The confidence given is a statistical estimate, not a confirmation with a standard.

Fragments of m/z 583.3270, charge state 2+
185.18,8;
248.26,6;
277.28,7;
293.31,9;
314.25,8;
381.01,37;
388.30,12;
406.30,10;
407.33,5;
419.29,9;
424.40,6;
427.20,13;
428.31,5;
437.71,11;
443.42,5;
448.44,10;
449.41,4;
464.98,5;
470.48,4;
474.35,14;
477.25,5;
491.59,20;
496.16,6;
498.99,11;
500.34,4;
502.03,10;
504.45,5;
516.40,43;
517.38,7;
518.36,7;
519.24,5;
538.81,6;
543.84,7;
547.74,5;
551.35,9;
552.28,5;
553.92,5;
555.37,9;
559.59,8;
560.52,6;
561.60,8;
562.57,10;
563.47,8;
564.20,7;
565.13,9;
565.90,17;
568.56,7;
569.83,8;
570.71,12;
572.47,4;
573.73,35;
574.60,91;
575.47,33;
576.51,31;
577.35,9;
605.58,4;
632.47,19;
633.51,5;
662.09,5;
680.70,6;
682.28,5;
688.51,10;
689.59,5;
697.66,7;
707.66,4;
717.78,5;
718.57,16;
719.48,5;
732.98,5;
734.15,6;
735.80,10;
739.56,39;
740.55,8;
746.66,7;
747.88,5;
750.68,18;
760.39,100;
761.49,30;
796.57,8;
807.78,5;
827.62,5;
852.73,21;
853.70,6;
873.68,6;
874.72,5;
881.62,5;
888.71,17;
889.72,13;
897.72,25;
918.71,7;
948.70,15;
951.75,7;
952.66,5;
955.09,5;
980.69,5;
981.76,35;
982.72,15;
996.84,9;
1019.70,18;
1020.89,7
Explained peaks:
248.26 y2
448.44 y4
576.51 y5
739.56 y6
852.73 y7
981.76 y8
491.59 y8^2+
185.18 b2
314.25 b3
718.57 b6
918.71 b8
1019.70 b9
572.47 b5-H2O
574.60 prec-H2O^2+
577.35 y5 13C
719.48 b6 13C
740.55 y6 13C
853.70 y7 13C
982.72 y8 13C
1020.89 b9 13C
Call: ALELYQSLTK
Assignment confidence: 99%
Modified residues: none
Mass error: +0.3 ppm
Residues whose order the peaks leave open: A1-L2, S7-L8

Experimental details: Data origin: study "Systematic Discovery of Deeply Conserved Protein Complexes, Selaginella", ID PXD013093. Source species: Selaginella moellendorffii. Recorded for this sample: run type: fraction series; material: green tissue; extract: native protein extract, size exclusion chromatography; fraction: SEC fraction 03. enzyme=trypsin. Acquisition instrument: Orbitrap Fusion Lumos. Fragment m/z values are accurate only to about 0.5.